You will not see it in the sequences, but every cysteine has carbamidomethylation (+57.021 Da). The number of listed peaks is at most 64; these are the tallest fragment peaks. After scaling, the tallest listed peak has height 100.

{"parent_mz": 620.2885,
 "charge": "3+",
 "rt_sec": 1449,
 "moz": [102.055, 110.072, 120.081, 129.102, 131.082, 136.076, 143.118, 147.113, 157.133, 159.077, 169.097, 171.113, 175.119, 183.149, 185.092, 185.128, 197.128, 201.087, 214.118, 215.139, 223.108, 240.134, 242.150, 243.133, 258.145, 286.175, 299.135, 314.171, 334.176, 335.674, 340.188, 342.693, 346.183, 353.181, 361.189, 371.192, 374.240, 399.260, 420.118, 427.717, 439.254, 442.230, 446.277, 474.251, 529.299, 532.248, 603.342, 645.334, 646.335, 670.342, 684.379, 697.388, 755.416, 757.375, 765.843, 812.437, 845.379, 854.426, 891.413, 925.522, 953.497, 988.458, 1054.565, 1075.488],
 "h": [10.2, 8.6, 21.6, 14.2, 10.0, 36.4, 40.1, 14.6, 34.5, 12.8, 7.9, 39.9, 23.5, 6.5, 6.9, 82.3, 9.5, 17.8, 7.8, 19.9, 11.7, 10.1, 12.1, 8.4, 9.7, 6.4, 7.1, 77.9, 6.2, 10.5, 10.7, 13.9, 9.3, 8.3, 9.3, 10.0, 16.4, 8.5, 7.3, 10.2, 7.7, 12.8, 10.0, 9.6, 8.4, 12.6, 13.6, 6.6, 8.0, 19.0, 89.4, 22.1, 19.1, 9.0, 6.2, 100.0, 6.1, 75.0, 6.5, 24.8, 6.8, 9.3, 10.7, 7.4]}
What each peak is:
175.119: y1
670.342: y5
335.674: y5 2+
757.375: y6
854.426: y7
427.717: y7 2+
953.497: y8
765.843: y14 2+
171.113: b2
258.145: b3
240.134: b3-H2O
143.118: a2
420.118: GSCD internal
110.072: H immonium
120.081: F immonium
Proposed peptide: VASASAGSCDVPSPFNHR
Confidence in the match: high, 90%
Formula: C77H119N25O27S
Precursor mass error: +0.5 ppm
Matched intensity: 25%
Bond coverage: 8 of 17
From protein: Drebrin (DBN1, Q16643)
Protein positions: 300-317
Taxon: Homo sapiens
Neutral mass: 1857.844 Da
Order not fixed by the main ion series: V1-A2, S5-D10, P14-H17

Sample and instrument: Taxon: Homo sapiens. Digestion enzyme: trypsin. Run on Q Exactive HF, fragmented with HCD.